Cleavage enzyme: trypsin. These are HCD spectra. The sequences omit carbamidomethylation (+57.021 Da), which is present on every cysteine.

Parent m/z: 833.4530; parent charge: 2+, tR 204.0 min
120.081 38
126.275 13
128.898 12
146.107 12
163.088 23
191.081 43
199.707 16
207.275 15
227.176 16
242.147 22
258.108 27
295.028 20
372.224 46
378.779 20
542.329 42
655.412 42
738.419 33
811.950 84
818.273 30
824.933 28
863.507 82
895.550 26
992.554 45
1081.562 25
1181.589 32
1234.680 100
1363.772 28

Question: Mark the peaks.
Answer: 372.224 is y4+; 542.329 is y6+ +GL; 655.412 is y7+ +L; 863.507 is y9+ +HA; 992.554 is y10+ +E; 1234.680 is y12+ +EI; 738.419 is y14++ +IQ; 191.081 is b1+ +[+43.0058]-F; 1181.589 is b10+; 163.088 is a1+; 824.933 is precursor-NH3++; 242.147 is internal IQ; 258.108 is internal QE; 120.081 is immonium F

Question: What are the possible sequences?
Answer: [+43.0058]-FIQEIEHALGLGPAK
Certainty: very strong, 99%
Competing matches: n/a